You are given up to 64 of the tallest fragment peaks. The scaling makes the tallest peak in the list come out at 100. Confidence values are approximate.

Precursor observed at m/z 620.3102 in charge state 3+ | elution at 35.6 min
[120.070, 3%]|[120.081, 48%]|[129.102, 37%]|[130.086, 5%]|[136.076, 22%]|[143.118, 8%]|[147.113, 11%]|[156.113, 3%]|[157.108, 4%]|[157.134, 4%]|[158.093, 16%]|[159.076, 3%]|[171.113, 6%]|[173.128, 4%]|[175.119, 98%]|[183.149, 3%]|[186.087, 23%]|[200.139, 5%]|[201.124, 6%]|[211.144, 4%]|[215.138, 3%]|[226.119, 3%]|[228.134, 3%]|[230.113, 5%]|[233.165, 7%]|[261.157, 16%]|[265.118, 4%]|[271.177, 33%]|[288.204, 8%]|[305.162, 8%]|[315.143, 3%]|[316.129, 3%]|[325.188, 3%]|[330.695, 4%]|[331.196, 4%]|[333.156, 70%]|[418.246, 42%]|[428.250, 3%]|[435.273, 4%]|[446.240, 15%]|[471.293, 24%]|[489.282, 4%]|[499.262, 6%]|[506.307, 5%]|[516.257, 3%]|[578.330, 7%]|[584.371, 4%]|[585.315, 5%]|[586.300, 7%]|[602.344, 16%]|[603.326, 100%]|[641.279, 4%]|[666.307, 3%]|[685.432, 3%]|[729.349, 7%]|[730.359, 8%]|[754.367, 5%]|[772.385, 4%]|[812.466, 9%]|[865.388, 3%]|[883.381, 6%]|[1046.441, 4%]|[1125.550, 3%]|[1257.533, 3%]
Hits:
1. ISDDHVSEYQTIPLNK, 0.90
Chemical formula: C81H127N21O29
Bonds covered: 9 of 15
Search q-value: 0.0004
Protein: COP9 signalosome complex subunit 5a (CSN5A, Q8LAZ7)
Observed mass: 1857.909 Da
Residues whose order the peaks leave open: I1-S2, D4-E8, P13-L14
Identified fragments:
[120.070, 3%] [?]|[120.081, 48%] [?]|[129.102, 37%] [y1-H2O]|[130.086, 5%] [y1-NH3]|[136.076, 22%] [immonium Y]|[143.118, 8%] [?]|[147.113, 11%] [y1]|[156.113, 3%] [?]|[157.108, 4%] [?]|[157.134, 4%] [?]|[158.093, 16%] [?]|[159.076, 3%] [?]|[171.113, 6%] [?]|[173.128, 4%] [a2]|[175.119, 98%] [?]|[183.149, 3%] [?]|[186.087, 23%] [?]|[200.139, 5%] [?]|[201.124, 6%] [b2]|[211.144, 4%] [?]|[215.138, 3%] [?]|[226.119, 3%] [?]|[228.134, 3%] [?]|[230.113, 5%] [?]|[233.165, 7%] [?]|[261.157, 16%] [y2]|[265.118, 4%] [?]|[271.177, 33%] [?]|[288.204, 8%] [?]|[305.162, 8%] [?]|[315.143, 3%] [?]|[316.129, 3%] [?]|[325.188, 3%] [?]|[330.695, 4%] [?]|[331.196, 4%] [?]|[333.156, 70%] [?]|[418.246, 42%] [?]|[428.250, 3%] [?]|[435.273, 4%] [?]|[446.240, 15%] [?]|[471.293, 24%] [y4]|[489.282, 4%] [?]|[499.262, 6%] [?]|[506.307, 5%] [?]|[516.257, 3%] [?]|[578.330, 7%] [?]|[584.371, 4%] [y5]|[585.315, 5%] [?]|[586.300, 7%] [?]|[602.344, 16%] [?]|[603.326, 100%] [?]|[641.279, 4%] [?]|[666.307, 3%] [?]|[685.432, 3%] [y6]|[729.349, 7%] [?]|[730.359, 8%] [?]|[754.367, 5%] [?]|[772.385, 4%] [y13^2+]|[812.466, 9%] [?]|[865.388, 3%] [?]|[883.381, 6%] [b8]|[1046.441, 4%] [b9]|[1125.550, 3%] [?]|[1257.533, 3%] [b11-H2O]

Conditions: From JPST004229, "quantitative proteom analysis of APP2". Species of origin: Arabidopsis thaliana. Digestion protease: trypsin. These are HCD spectra acquired on Orbitrap Exploris 480.